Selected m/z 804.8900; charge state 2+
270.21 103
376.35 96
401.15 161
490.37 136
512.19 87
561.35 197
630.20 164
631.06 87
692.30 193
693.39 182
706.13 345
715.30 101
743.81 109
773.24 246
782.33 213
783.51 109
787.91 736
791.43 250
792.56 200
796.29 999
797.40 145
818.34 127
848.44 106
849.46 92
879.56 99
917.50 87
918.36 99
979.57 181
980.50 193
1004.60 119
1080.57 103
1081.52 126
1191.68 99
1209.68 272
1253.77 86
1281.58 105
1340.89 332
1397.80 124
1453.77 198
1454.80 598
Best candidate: [+229.1629]-VSFEVGMTQMGGH (99%)
Elemental formula: C66[13C]4H110N17[15N]O21S2
Backbone bonds with an ion: 8 of 12
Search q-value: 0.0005
Protein: ornithine carbamoyltransferase (PAPYR_1385, A0ABQ8UXT3)
Observed mass: 1607.765 Da
Termini: one end was not made by the enzyme
Residues the ladder does not order: V1-E4
Peak identities: 270.21 (y3); 401.15 (y4); 630.20 (y6); 818.34 (y8); 917.50 (y9); 692.30 (b4); 791.43 (b5); 848.44 (b6); 979.57 (b7); 1080.57 (b8); 1453.77 (b12); 512.19 (y5-NH3); 773.24 (b5-H2O); 1191.68 (b9-NH3); 796.29 (prec-H2O(2+)); 631.06 (y6+i)

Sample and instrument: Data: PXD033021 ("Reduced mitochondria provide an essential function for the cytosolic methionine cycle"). Sample from Paratrimastix pyriformis. Conditions of this sample: material: cells; tmt channels: differential centrifugation subcellular fractions (LOPIT). Enzymatic digestion was performed using trypsin. The measurements used Orbitrap Fusion as the mass spectrometer and CID for fragmentation. Expect fragment mass errors of up to 0.5 m/z.